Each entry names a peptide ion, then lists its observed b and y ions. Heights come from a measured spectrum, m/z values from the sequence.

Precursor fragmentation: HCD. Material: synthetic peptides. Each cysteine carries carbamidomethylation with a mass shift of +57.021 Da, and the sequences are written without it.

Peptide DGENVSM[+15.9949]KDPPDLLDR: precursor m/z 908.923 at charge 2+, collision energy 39
173.056 [6] (b2), 175.119 [24] (y1), 290.146 [3] (y2), 302.098 [13] (b3), 403.230 [3] (y3), 416.141 [8] (b4), 515.210 [3] (b5), 516.314 [29] (y4), 631.341 [8] (y5), 728.394 [6] (y6),
825.446 [100] (y7), 940.473 [2] (y8)

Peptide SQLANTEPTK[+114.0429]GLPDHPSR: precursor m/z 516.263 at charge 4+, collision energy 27
175.119 [1] (y1), 216.098 [52] (b2), 248.635 [4] (y4^2), 329.182 [8] (b3), 354.675 [13] (y6^2), 359.204 [14] (y3), 400.219 [5] (b4), 411.217 [2] (y7^2), 439.728 [7] (y8^2), 440.234 [40] (y11^3),
483.248 [2] (y12^3), 496.263 [12] (y4), 514.262 [2] (b5), 516.930 [6] (y13^3), 554.945 [9] (y14^3), 560.797 [6] (y9^2), 578.624 [12] (y15^3), 611.320 [12] (y10^2), 615.310 [5] (b6), 616.318 [18] (y16^3),
659.847 [100] (y11^2), 708.342 [28] (y6), 724.368 [10] (y12^2), 744.352 [2] (b7), 774.892 [14] (y13^2), 831.913 [13] (y14^2), 867.432 [7] (y15^2), 878.448 [6] (y8)

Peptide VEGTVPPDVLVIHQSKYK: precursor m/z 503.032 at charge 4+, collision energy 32
147.113 [31] (y1), 229.118 [31] (b2), 286.140 [10] (b3), 310.176 [8] (y2), 387.187 [31] (b4), 395.714 [12] (y6^2), 452.256 [10] (y7^2), 476.273 [15] (y12^3), 486.256 [36] (b5), 501.790 [15] (y8^2),
508.624 [92] (y13^3), 525.303 [10] (y4), 558.332 [27] (y9^2), 594.337 [5] (y16^3), 607.866 [27] (y10^2), 653.362 [27] (y5), 665.380 [36] (y11^2), 713.906 [100] (y12^2), 762.433 [53] (y13^2), 790.421 [27] (y6),
903.505 [29] (y7), 1002.573 [17] (y8), 1115.657 [8] (y9)

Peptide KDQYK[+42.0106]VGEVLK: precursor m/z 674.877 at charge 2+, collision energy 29
147.113 [100] (y1), 244.129 [27] (b2), 260.197 [77] (y2), 359.265 [22] (y3), 488.308 [6] (y4), 495.748 [9] (b8^2), 535.251 [6] (b4), 545.329 [59] (y5), 553.316 [6] (y9^2), 644.398 [45] (y6),
705.357 [33] (b5), 804.425 [44] (b6), 814.503 [39] (y7), 861.446 [8] (b7), 977.567 [52] (y8), 990.489 [77] (b8), 1089.557 [95] (b9), 1105.625 [41] (y9), 1202.642 [44] (b10), 1220.652 [95] (y10)

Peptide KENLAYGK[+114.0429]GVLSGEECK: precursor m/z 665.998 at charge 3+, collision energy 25
147.113 [5] (y1), 258.145 [3] (b2), 307.143 [13] (y2), 372.188 [4] (b3), 411.687 [5] (y7^2), 436.186 [5] (y3), 485.272 [15] (b4), 509.769 [14] (b8^2), 538.280 [7] (b9^2), 556.309 [32] (b5),
565.229 [2] (y4), 587.814 [26] (b10^2), 610.801 [12] (y10^2), 622.250 [34] (y5), 639.311 [21] (y11^2), 644.356 [24] (b11^2), 687.872 [12] (b12^2), 709.282 [94] (y6), 716.383 [2] (b13^2), 719.372 [43] (b6),
720.843 [16] (y12^2), 756.362 [10] (y13^2), 776.394 [11] (b7), 780.904 [3] (b14^2), 812.904 [3] (y14^2), 822.366 [100] (y7), 845.426 [7] (b15^2), 869.925 [7] (y15^2), 921.435 [14] (y8), 925.441 [5] (b16^2),
934.446 [7] (y16^2), 978.456 [52] (y9), 1018.532 [9] (b8), 1075.553 [7] (b9), 1174.621 [6] (b10)

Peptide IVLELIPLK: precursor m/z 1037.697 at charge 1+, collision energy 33
147.113 [11] (y1), 213.160 [22] (b2), 260.197 [8] (y2), 326.244 [21] (b3), 357.250 [84] (y3), 455.286 [100] (b4), 470.334 [12] (y4), 568.370 [46] (b5), 583.418 [4] (y5), 681.455 [5] (b6),
712.460 [1] (y6), 825.544 [1] (y7)

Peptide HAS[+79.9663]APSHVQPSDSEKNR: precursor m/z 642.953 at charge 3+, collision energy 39
175.119 [15] (y1), 209.103 [43] (b2), 289.162 [5] (y2), 384.645 [63] (b7^2), 417.257 [17] (y3), 434.179 [5] (b8^2), 447.139 [6] (b4), 466.725 [15] (y8^2), 498.208 [7] (b9^2), 631.224 [11] (b6),
633.331 [45] (y5), 648.818 [6] (y11^2), 748.358 [10] (y6), 768.282 [9] (b7), 835.390 [14] (y7), 932.443 [100] (y8), 1060.502 [13] (y9)

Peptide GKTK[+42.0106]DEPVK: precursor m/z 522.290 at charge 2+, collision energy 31
147.113 [49] (y1), 186.124 [45] (b2), 246.181 [8] (y2), 287.171 [5] (b3), 343.234 [34] (y3), 351.177 [2] (b6^2), 399.703 [9] (b7^2), 429.732 [10] (y7^2), 457.277 [3] (b4), 472.277 [19] (y4),
493.779 [11] (y8^2), 572.304 [17] (b5), 587.304 [18] (y5), 701.346 [28] (b6), 757.409 [27] (y6), 858.457 [100] (y7), 897.468 [22] (b8)

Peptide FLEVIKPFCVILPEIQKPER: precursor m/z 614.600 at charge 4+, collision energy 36
175.119 [8] (y1), 261.160 [29] (b2), 385.730 [4] (y6^2), 390.202 [9] (b3), 401.214 [23] (y3), 450.251 [3] (y7^2), 489.271 [2] (b4), 498.777 [49] (y8^2), 529.309 [14] (y4), 555.319 [9] (y9^2),
575.983 [2] (y14^3), 618.682 [2] (y15^3), 657.368 [18] (y5), 741.411 [1] (y12^2), 770.452 [19] (y6), 863.471 [3] (y14^2), 899.495 [9] (y7), 927.519 [3] (y15^2), 996.547 [100] (y8), 1109.631 [18] (y9),
1222.715 [8] (y10), 1321.784 [2] (y11), 1481.814 [1] (y12)

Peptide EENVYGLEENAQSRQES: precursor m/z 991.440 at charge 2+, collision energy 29
259.092 [21] (b2), 363.151 [3] (y3), 373.135 [83] (b3), 472.204 [45] (b4), 519.252 [14] (y4), 589.258 [3] (y10^2), 606.284 [38] (y5), 635.267 [11] (b5), 692.289 [6] (b6), 734.343 [20] (y6),
755.842 [6] (y13^2), 805.373 [28] (b7), 919.423 [29] (y8), 934.415 [3] (b8), 1048.465 [37] (y9), 1063.458 [2] (b9), 1177.501 [62] (b10), 1248.538 [3] (b11), 1290.592 [20] (y11), 1347.614 [100] (y12),
1510.677 [78] (y13), 1609.745 [6] (y14), 1619.730 [3] (b14), 1723.788 [2] (y15)